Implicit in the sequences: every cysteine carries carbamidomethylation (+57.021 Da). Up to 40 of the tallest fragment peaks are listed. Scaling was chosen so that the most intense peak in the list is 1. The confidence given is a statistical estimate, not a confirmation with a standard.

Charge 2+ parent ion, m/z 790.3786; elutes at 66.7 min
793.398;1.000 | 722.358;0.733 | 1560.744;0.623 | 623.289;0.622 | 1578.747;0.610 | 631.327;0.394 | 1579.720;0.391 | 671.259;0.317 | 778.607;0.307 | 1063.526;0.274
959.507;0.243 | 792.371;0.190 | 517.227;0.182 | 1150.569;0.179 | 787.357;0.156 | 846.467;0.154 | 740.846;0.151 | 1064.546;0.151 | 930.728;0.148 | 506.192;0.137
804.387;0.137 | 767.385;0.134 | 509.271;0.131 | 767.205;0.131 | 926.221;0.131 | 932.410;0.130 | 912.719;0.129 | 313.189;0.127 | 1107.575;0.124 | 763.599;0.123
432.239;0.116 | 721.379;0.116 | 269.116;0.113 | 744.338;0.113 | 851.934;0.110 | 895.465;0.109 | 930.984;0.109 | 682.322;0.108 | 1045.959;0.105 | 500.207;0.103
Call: VTNDSGNVAVDWFR (highly likely, 90%)
Mods: none
Molecular formula: C69H102N20O23
Mass error: -0.0 ppm
Protein match: Beta-xylosidase (SAMN05444388_1074, A0A1M5QFW5)
Position in protein: 516-529
Peak annotations:
793.398;1.000 [y(6)+] | 722.358;0.733 [y(5)+] | 1560.744;0.623 [unassigned] | 623.289;0.622 [y(4)+] | 1578.747;0.610 [unassigned] | 631.327;0.394 [unassigned] | 1579.720;0.391 [unassigned] | 671.259;0.317 [b(7)-NH3+] | 778.607;0.307 [unassigned] | 1063.526;0.274 [y(9)+]
959.507;0.243 [unassigned] | 792.371;0.190 [unassigned] | 517.227;0.182 [b(5)+] | 1150.569;0.179 [y(10)+] | 787.357;0.156 [b(8)+] | 846.467;0.154 [unassigned] | 740.846;0.151 [y(13)++] | 1064.546;0.151 [unassigned] | 930.728;0.148 [unassigned] | 506.192;0.137 [unassigned]
804.387;0.137 [unassigned] | 767.385;0.134 [unassigned] | 509.271;0.131 [unassigned] | 767.205;0.131 [unassigned] | 926.221;0.131 [unassigned] | 932.410;0.130 [unassigned] | 912.719;0.129 [unassigned] | 313.189;0.127 [unassigned] | 1107.575;0.124 [unassigned] | 763.599;0.123 [unassigned]
432.239;0.116 [unassigned] | 721.379;0.116 [unassigned] | 269.116;0.113 [unassigned] | 744.338;0.113 [unassigned] | 851.934;0.110 [unassigned] | 895.465;0.109 [unassigned] | 930.984;0.109 [unassigned] | 682.322;0.108 [unassigned] | 1045.959;0.105 [unassigned] | 500.207;0.103 [b(5)-NH3+]

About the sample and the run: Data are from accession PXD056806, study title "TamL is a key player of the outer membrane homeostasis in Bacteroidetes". The material is from Flavobacterium johnsoniae. Sample details: medium: CYE medium. The peptides come from proteins digested with trypsin. Instrument: timsTOF Pro.